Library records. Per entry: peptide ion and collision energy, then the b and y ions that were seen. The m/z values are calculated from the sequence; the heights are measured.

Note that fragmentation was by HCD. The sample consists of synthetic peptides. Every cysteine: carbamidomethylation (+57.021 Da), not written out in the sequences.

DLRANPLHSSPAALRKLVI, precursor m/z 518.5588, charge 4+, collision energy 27
132.102 Th / 50 [y1]
334.180 Th / 40 [b6(2+)]
431.266 Th / 40 [y12(3+)]
459.251 Th / 30 [b8(2+)]
502.767 Th / 10 [b9(2+)]
534.350 Th / 10 [y10(2+)]
546.283 Th / 20 [b10(2+)]
570.299 Th / 60 [b5]
577.866 Th / 50 [y11(2+)]
614.355 Th / 20 [b17(3+)]
646.396 Th / 100 [y12(2+)]
647.378 Th / 70 [b18(3+)]
780.436 Th / 20 [b7]

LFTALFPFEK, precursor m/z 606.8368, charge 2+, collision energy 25
147.113 Th / 5 [y1]
261.160 Th / 61 [b2]
276.155 Th / 3 [y2]
362.207 Th / 18 [b3]
390.718 Th / 2 [y6(2+)]
423.224 Th / 2 [y3]
433.245 Th / 11 [b4]
476.761 Th / 8 [y8(2+)]
520.277 Th / 44 [y4]
546.329 Th / 7 [b5]
550.295 Th / 4 [y9(2+)]
667.345 Th / 49 [y5]
693.397 Th / 2 [b6]
780.429 Th / 37 [y6]
851.466 Th / 31 [y7]
952.514 Th / 100 [y8]
1099.582 Th / 7 [y9]

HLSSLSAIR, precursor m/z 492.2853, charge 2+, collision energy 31
175.119 Th / 9 [y1]
251.150 Th / 47 [b2]
338.182 Th / 2 [b3]
446.272 Th / 3 [y4]
559.356 Th / 3 [y5]
646.388 Th / 12 [y6]
696.367 Th / 3 [b7]
733.420 Th / 100 [y7]
846.504 Th / 42 [y8]

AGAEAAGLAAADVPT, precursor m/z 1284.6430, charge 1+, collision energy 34
129.066 Th / 11 [b2]
200.103 Th / 24 [b3]
217.118 Th / 23 [y2]
316.187 Th / 2 [y3]
329.146 Th / 86 [b4]
400.183 Th / 75 [b5]
471.220 Th / 58 [b6]
528.241 Th / 64 [b7]
641.325 Th / 100 [b8]
712.362 Th / 67 [b9]
783.400 Th / 28 [b10]
854.437 Th / 7 [b11]
969.464 Th / 10 [b12]

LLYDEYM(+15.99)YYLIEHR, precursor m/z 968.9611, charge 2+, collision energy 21
175.119 Th / 26 [y1]
227.175 Th / 24 [b2]
312.178 Th / 41 [y2]
390.239 Th / 11 [b3]
441.220 Th / 100 [y3]
505.266 Th / 11 [b4]
554.305 Th / 43 [y4]
634.308 Th / 15 [b5]
667.389 Th / 44 [y5]
716.832 Th / 17 [y10(2+)]
774.345 Th / 30 [y11(2+)]
797.372 Th / 15 [b6]
830.452 Th / 35 [y6]
855.877 Th / 98 [y12(2+)]
912.419 Th / 22 [y13(2+)]
944.407 Th / 15 [b7]
993.515 Th / 43 [y7]
1107.470 Th / 11 [b8]
1140.551 Th / 33 [y8]
1270.534 Th / 28 [b9]
1303.614 Th / 28 [y9]
1383.618 Th / 17 [b10]
1432.657 Th / 19 [y10]
1496.702 Th / 13 [b11]
1547.683 Th / 11 [y11]
1710.747 Th / 17 [y12]

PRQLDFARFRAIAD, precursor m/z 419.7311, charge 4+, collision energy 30
127.584 Th / 2 [b2(2+)]
134.045 Th / 27 [y1]
191.614 Th / 11 [b3(2+)]
205.082 Th / 10 [y2]
248.156 Th / 3 [b4(2+)]
254.161 Th / 36 [b2]
305.669 Th / 18 [b5(2+)]
382.220 Th / 44 [b3]
424.741 Th / 2 [y7(2+)]
429.907 Th / 9 [b10(3+)]
453.586 Th / 12 [b11(3+)]
460.259 Th / 16 [y8(2+)]
491.281 Th / 18 [b12(3+)]
495.304 Th / 5 [b4]
514.960 Th / 17 [b13(3+)]
526.955 Th / 48 [y13(3+)]
533.793 Th / 100 [y9(2+)]
545.304 Th / 1 [y5]
591.307 Th / 91 [y10(2+)]
610.331 Th / 14 [b5]
647.849 Th / 12 [y11(2+)]
679.876 Th / 1 [b11(2+)]
692.373 Th / 3 [y6]
711.878 Th / 5 [y12(2+)]
736.418 Th / 2 [b12(2+)]

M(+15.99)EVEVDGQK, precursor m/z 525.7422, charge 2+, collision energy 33
147.113 Th / 16 [y1]
277.085 Th / 51 [b2]
332.193 Th / 58 [y3]
376.154 Th / 50 [b3]
447.220 Th / 51 [y4]
505.196 Th / 12 [b4]
546.288 Th / 43 [y5]
675.331 Th / 100 [y6]
774.399 Th / 92 [y7]
903.442 Th / 18 [y8]

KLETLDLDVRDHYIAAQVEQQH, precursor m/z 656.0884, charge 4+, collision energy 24
156.077 Th / 45 [y1]
384.685 Th / 9 [y6(2+)]
412.194 Th / 9 [y3]
420.204 Th / 9 [y7(2+)]
533.611 Th / 55 [b13(3+)]
541.237 Th / 55 [y4]
565.285 Th / 36 [y14(3+)]
571.305 Th / 64 [b14(3+)]
594.984 Th / 100 [b15(3+)]
618.663 Th / 55 [b16(3+)]
640.305 Th / 73 [y5]
641.322 Th / 36 [y16(3+)]
661.350 Th / 82 [b17(3+)]
694.372 Th / 27 [b18(3+)]
718.381 Th / 55 [b12(2+)]
737.387 Th / 9 [b19(3+)]
768.363 Th / 27 [y6]
794.056 Th / 9 [y20(3+)]
799.912 Th / 64 [b13(2+)]
831.750 Th / 18 [y21(3+)]
839.401 Th / 27 [y7]
856.454 Th / 27 [b14(2+)]
891.973 Th / 36 [b15(2+)]
910.438 Th / 45 [y8]
927.491 Th / 45 [b16(2+)]
928.499 Th / 36 [b8]
991.521 Th / 36 [b17(2+)]

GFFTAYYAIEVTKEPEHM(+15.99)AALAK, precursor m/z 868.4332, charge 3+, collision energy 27
147.113 Th / 3 [y1]
205.097 Th / 20 [b2]
218.150 Th / 2 [y2]
331.234 Th / 2 [y3]
352.166 Th / 24 [b3]
379.205 Th / 2 [y7(2+)]
402.271 Th / 2 [y4]
453.213 Th / 20 [b4]
473.308 Th / 1 [y5]
492.253 Th / 6 [y9(2+)]
524.250 Th / 14 [b5]
556.774 Th / 2 [y10(2+)]
620.344 Th / 2 [y6]
620.821 Th / 5 [y11(2+)]
671.345 Th / 8 [y12(2+)]
687.314 Th / 8 [b6]
720.879 Th / 7 [y13(2+)]
746.380 Th / 2 [b13(2+)]
757.403 Th / 3 [y7]
785.401 Th / 19 [y14(2+)]
841.943 Th / 23 [y15(2+)]
859.427 Th / 3 [b15(2+)]
877.461 Th / 40 [y16(2+)]
886.445 Th / 2 [y8]
921.414 Th / 2 [b8]
958.993 Th / 67 [y17(2+)]
983.498 Th / 19 [y9]
1040.525 Th / 100 [y18(2+)]
1076.043 Th / 63 [y19(2+)]
1101.514 Th / 2 [b19(2+)]
1112.541 Th / 9 [y10]
1126.567 Th / 70 [y20(2+)]
1193.575 Th / 5 [b21(2+)]
1200.101 Th / 33 [y21(2+)]
1240.635 Th / 2 [y11]
1341.683 Th / 3 [y12]
1569.794 Th / 2 [y14]

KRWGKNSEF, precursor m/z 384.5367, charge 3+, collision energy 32
166.086 Th / 100 [y1]
285.203 Th / 7 [b2]
328.703 Th / 6 [b5(2+)]
385.725 Th / 7 [b6(2+)]
429.241 Th / 9 [b7(2+)]
493.762 Th / 12 [b8(2+)]
528.304 Th / 22 [b4]
656.399 Th / 10 [b5]
770.442 Th / 5 [b6]

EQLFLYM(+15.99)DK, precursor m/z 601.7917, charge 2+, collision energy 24
147.113 Th / 9 [y1]
258.108 Th / 43 [b2]
262.140 Th / 8 [y2]
371.193 Th / 12 [b3]
409.175 Th / 21 [y3]
416.699 Th / 6 [y6(2+)]
473.241 Th / 9 [y7(2+)]
518.261 Th / 4 [b4]
572.238 Th / 86 [y4]
685.323 Th / 94 [y5]
832.391 Th / 100 [y6]
945.475 Th / 67 [y7]

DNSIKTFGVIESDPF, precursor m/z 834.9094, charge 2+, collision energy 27
166.086 Th / 3 [y1]
230.077 Th / 2 [b2]
263.139 Th / 100 [y2]
317.109 Th / 2 [b3]
378.166 Th / 7 [y3]
430.193 Th / 3 [b4]
465.198 Th / 1 [y4]
481.751 Th / 1 [b9(2+)]
594.241 Th / 2 [y5]
659.336 Th / 2 [b6]
707.325 Th / 4 [y6]
806.404 Th / 4 [b7]
863.426 Th / 2 [b8]
962.494 Th / 10 [b9]
1075.578 Th / 6 [b10]
1204.621 Th / 3 [b11]
1291.653 Th / 2 [b12]
1406.680 Th / 17 [b13]

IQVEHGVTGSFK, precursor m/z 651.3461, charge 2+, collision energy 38
147.113 Th / 39 [y1]
242.150 Th / 100 [b2]
294.181 Th / 25 [y2]
341.218 Th / 16 [b3]
381.213 Th / 11 [y3]
382.208 Th / 2 [b7(2+)]
416.719 Th / 22 [y8(2+)]
438.235 Th / 18 [y4]
470.261 Th / 3 [b4]
481.241 Th / 4 [y9(2+)]
530.775 Th / 5 [y10(2+)]
539.282 Th / 49 [y5]
594.804 Th / 2 [y11(2+)]
607.320 Th / 7 [b5]
638.351 Th / 11 [y6]
664.341 Th / 11 [b6]
695.372 Th / 61 [y7]
763.410 Th / 7 [b7]
832.431 Th / 41 [y8]
864.457 Th / 1 [b8]
921.479 Th / 4 [b9]
961.474 Th / 22 [y9]
1008.511 Th / 4 [b10]
1060.542 Th / 22 [y10]
1188.601 Th / 2 [y11]